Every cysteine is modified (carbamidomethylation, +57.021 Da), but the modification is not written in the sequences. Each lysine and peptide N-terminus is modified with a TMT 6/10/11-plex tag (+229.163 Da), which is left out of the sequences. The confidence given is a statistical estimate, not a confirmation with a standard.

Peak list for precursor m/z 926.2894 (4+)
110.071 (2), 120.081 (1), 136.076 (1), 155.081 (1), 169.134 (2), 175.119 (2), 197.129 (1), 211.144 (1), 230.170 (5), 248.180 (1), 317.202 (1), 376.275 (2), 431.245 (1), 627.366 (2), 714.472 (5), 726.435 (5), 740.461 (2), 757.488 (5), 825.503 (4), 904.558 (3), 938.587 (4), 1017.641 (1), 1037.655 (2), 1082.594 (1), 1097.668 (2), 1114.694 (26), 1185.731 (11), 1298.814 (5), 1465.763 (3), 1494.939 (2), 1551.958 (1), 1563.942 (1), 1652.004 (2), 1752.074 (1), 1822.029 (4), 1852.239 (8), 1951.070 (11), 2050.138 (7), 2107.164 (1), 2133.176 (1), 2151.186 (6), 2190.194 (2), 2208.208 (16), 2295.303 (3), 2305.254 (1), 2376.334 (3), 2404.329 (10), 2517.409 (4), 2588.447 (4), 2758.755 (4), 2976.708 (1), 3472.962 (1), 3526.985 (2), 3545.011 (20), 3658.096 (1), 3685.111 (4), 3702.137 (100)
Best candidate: SGGPVVVLVQLEREEEVTGPVIAPLFPQKR [near certain]
PTMs: only the fixed ones
Calculated mass: 3701.1286 Da
Error: -0.0 ppm
Explained intensity: 82%
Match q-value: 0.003
Protein: U5 small nuclear ribonucleoprotein 200 kDa helicase (SNRNP200, O75643)
Protein positions: 2031-2060
Observed mass: 3701.128 Da
Residues whose order the peaks leave open: P4-V5, Q10-E12, P27-K29
Interpreted peaks:
- immonium F, 120.08
- int(GP), 155.08
- int(PV-CO), 169.13
- y1, 175.12
- int(PV), 197.13
- int(PL), 211.14
- whole tag, 230.17
- b1, 317.20
- b3, 431.25
- b5, 627.37
- b6, 726.44
- y4-NH3, 740.46
- y4, 757.49
- b7, 825.50
- y5, 904.56
- b8, 938.59
- y6, 1017.64
- b9, 1037.66
- y7-NH3, 1097.67
- y7, 1114.69
- y8, 1185.73
- y9, 1298.81
- y11, 1494.94
- y12, 1551.96
- b13, 1563.94
- y14, 1752.07
- b15, 1822.03
- b16, 1951.07
- b17, 2050.14
- b18-H2O, 2133.18
- b18, 2151.19
- b19-H2O, 2190.19
- b19, 2208.21
- y18, 2295.30
- b20, 2305.25
- a21, 2376.33
- b21, 2404.33
- b22, 2517.41
- b23, 2588.45
- y24, 2976.71
- prec, 3702.14

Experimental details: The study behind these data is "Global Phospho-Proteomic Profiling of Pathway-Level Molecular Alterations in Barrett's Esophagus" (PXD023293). The biological material was derived from Homo sapiens. Sample details: material: esophageal biopsy; multiplexed: Barrett's esophagus, paired adjacent normal and non-Barrett's control biopsies. The digestion used trypsin. Measured on Q Exactive HF-X. Charge deconvolution was applied to those fragments whose charge was readable.